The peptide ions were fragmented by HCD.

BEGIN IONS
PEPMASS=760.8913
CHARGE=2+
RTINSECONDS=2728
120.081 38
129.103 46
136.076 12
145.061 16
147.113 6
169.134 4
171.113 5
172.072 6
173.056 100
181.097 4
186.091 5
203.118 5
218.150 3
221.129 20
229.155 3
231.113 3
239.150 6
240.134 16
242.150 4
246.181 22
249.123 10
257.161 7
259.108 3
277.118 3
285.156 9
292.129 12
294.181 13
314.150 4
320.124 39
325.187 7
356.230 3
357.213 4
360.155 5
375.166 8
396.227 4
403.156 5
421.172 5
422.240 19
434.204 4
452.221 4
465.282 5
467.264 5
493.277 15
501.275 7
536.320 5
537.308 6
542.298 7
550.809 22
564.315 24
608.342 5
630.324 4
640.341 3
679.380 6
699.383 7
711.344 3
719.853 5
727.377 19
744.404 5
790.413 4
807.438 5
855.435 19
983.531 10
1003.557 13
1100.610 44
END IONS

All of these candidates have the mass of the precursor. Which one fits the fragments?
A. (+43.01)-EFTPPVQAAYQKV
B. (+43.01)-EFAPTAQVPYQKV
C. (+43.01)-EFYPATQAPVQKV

Answer: A, (+43.01)-EFTPPVQAAYQKV. Matched b and y ions per candidate: 11 for A, 4 for B and 3 for C.

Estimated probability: 0.99
Interpreted peaks: 246.181 -> y2, 537.308 -> y4, 608.342 -> y5, 679.380 -> y6, 807.438 -> y7, 1003.557 -> y9, 1100.610 -> y10, 550.809 -> y10^2, 173.056 -> b1, 320.124 -> b2, 421.172 -> b3, 229.155 -> y2-NH3, 356.230 -> y3-H2O, 357.213 -> y3-NH3, 790.413 -> y7-NH3, 542.298 -> y10-NH3^2, 145.061 -> a1, 292.129 -> a2, 221.129 -> int. FT-CO, 231.113 -> int. FT-H2O, 249.123 -> int. FT, 257.161 -> int. QK, 294.181 -> int. PPV, 325.187 -> int. PVQ, 396.227 -> int. PVQA, 422.240 -> int. PPVQ, 434.204 -> int. QAAY, 467.264 -> int. PVQAA, 493.277 -> int. PPVQA, 564.315 -> int. PPVQAA, 630.324 -> int. PVQAAY, 120.081 -> imm F, 136.076 -> imm Y